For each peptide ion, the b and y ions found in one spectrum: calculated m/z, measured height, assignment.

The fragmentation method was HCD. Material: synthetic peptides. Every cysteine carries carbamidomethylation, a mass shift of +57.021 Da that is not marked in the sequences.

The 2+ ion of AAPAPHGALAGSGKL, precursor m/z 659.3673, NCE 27
143.081 3 <b2>
240.134 9 <b3>
260.197 2 <y2>
311.171 8 <b4>
317.218 2 <y3>
404.250 1 <y4>
455.759 1 <y10++>
461.272 3 <y5>
501.262 1 <b12++>
504.285 29 <y11++>
532.309 3 <y6>
539.804 2 <y12++>
545.283 2 <b6>
588.330 100 <y13++>
593.820 4 <b14++>
623.849 7 <y14++>
645.393 1 <y7>
673.342 2 <b8>
716.430 1 <y8>
773.452 5 <y9>
786.426 2 <b9>
857.463 2 <b10>
910.510 3 <y10>
914.484 1 <b11>
1001.516 3 <b12>
1007.563 23 <y11>
1058.538 4 <b13>
1078.600 3 <y12>
1175.653 4 <y13>

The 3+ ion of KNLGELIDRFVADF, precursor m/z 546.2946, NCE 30
166.086 68 <y1>
243.145 2 <b2>
281.113 32 <y2>
352.150 3 <y3>
356.229 3 <b3>
413.251 2 <b4>
520.298 6 <b9++>
542.293 10 <b5>
593.833 14 <b10++>
643.367 34 <b11++>
655.377 17 <b6>
678.885 37 <b12++>
736.399 100 <b13++>
754.388 1 <y6>
768.461 1 <b7>
869.415 8 <y7>
883.488 1 <b8>
982.499 2 <y8>

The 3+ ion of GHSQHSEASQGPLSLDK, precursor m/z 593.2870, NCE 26
147.113 11 <y1>
195.088 35 <b2>
262.140 11 <y2>
274.122 8 <b5++>
282.120 3 <b3>
317.638 17 <b6++>
336.700 12 <y6++>
365.211 7 <y7++>
375.224 8 <y3>
382.160 45 <b7++>
417.678 53 <b8++>
429.240 10 <y8++>
461.194 44 <b9++>
462.256 17 <y4>
472.756 8 <y9++>
508.275 6 <y10++>
525.223 54 <b10++>
547.237 12 <b5>
553.734 50 <b11++>
575.340 3 <y5>
602.260 4 <b12++>
658.803 12 <b13++>
672.393 44 <y6>
684.841 11 <y13++>
702.319 10 <b14++>
729.414 100 <y7>
748.871 3 <y14++>
758.861 5 <b15++>
763.312 7 <b7>
792.387 75 <y15++>
816.374 13 <b16++>
834.349 16 <b8>
857.473 21 <y8>
921.381 14 <b9>
944.505 34 <y9>
1015.542 26 <y10>
1049.439 7 <b10>
1106.461 3 <b11>
1144.584 8 <y11>
1231.616 6 <y12>

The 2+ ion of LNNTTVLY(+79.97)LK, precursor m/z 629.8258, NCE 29
147.113 9 <y1>
228.134 59 <b2>
260.197 17 <y2>
342.177 15 <b3>
443.225 9 <b4>
503.227 43 <y3>
516.262 2 <y8++>
544.273 2 <b5>
573.284 5 <y9++>
616.311 77 <y4>
643.341 2 <b6>
715.379 64 <y5>
816.427 100 <y6>
917.474 53 <y7>
1031.517 76 <y8>
1145.560 20 <y9>

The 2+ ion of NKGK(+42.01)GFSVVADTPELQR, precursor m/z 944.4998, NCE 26
175.119 13 <y1>
243.145 15 <b2>
300.167 10 <b3>
416.262 7 <y3>
470.272 44 <b4>
642.357 47 <y5>
674.362 27 <b6>
743.405 100 <y6>
823.431 10 <y15++>
858.432 15 <y7>
860.462 13 <b8>
887.478 39 <y16++>
929.469 63 <y8>
959.531 39 <b9>
1028.537 78 <y9>
1030.568 10 <b10>
1127.605 24 <y10>
1145.595 49 <b11>
1214.638 51 <y11>
1246.643 9 <b12>
1361.706 12 <y12>
1418.727 66 <y13>
1645.854 56 <y15>

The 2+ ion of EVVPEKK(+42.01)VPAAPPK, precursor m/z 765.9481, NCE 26
229.118 17 <b2>
244.166 4 <y2>
328.187 4 <b3>
341.218 44 <y3>
412.255 5 <y4>
489.311 1 <y9++>
580.345 9 <y6>
602.358 100 <y11++>
651.893 17 <y12++>
679.414 2 <y7>
701.427 1 <y13++>
849.519 5 <y8>
951.551 5 <b8>
977.614 2 <y9>
1190.678 16 <b11>
1203.710 29 <y11>

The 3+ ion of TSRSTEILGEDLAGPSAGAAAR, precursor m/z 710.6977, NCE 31
175.119 6 <y1>
246.156 1 <y2>
317.193 3 <y3>
350.690 26 <y8++>
379.201 8 <y9++>
388.201 2 <b7++>
388.230 2 <y4>
414.720 2 <y10++>
444.743 4 <b8++>
445.252 22 <y5>
473.254 3 <b9++>
516.289 12 <y6>
533.268 2 <b5>
537.775 5 <b10++>
595.288 21 <b11++>
603.321 14 <y7>
621.807 1 <y14++>
651.830 2 <b12++>
662.310 15 <b6>
678.349 2 <y15++>
687.349 2 <b13++>
700.374 57 <y8>
715.860 2 <b14++>
757.395 100 <y9>
775.394 29 <b7>
828.432 51 <y10>
888.479 30 <b8>
941.516 6 <y11>
945.500 8 <b9>
1056.543 5 <y12>
1074.543 6 <b10>
1189.570 39 <b11>
1242.607 3 <y14>
1302.654 6 <b12>
1373.691 7 <b13>
1430.712 8 <b14>

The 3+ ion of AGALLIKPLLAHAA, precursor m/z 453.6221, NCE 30
129.066 40 <b2>
161.092 6 <y2>
200.103 40 <b3>
298.151 31 <y3>
313.187 17 <b4>
346.708 15 <y7++>
369.188 14 <y4>
410.756 33 <y8++>
426.271 9 <b5>
467.298 10 <y9++>
482.272 15 <y5>
523.840 31 <y10++>
580.382 25 <y11++>
595.356 7 <y6>
599.887 6 <b12++>
615.900 10 <y12++>
644.411 30 <y13++>
692.409 100 <y7>
820.504 24 <y8>
933.588 16 <y9>
990.671 13 <b10>

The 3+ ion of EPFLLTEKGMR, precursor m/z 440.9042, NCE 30
175.119 14 <y1>
227.103 2 <b2>
246.142 7 <y4++>
306.159 2 <y2>
310.663 6 <y5++>
361.187 78 <y6++>
363.181 39 <y3>
417.729 100 <y7++>
474.271 58 <y8++>
491.276 48 <y4>
547.805 39 <y9++>
620.318 35 <y5>
721.366 71 <y6>
834.450 40 <y7>
947.534 4 <y8>

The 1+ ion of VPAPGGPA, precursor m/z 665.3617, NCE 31
187.108 10 <y2>
197.128 8 <b2>
244.129 10 <y3>
268.166 5 <b3>
301.151 4 <y4>
398.203 100 <y5>
469.241 9 <y6>
479.261 7 <b6>
566.293 14 <y7>

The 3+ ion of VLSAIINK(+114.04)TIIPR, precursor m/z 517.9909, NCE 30
175.119 62 <y1>
213.160 52 <b2>
272.172 100 <y2>
371.229 22 <b4>
385.256 55 <y3>
421.266 9 <y6++>
478.288 13 <y7++>
484.313 17 <b5>
498.340 33 <y4>
534.830 28 <y8++>
591.372 20 <y9++>
626.890 7 <y10++>
670.406 58 <y11++>
726.948 8 <y12++>
841.525 22 <y6>
955.568 67 <y7>
1068.652 46 <y8>
1181.736 4 <y9>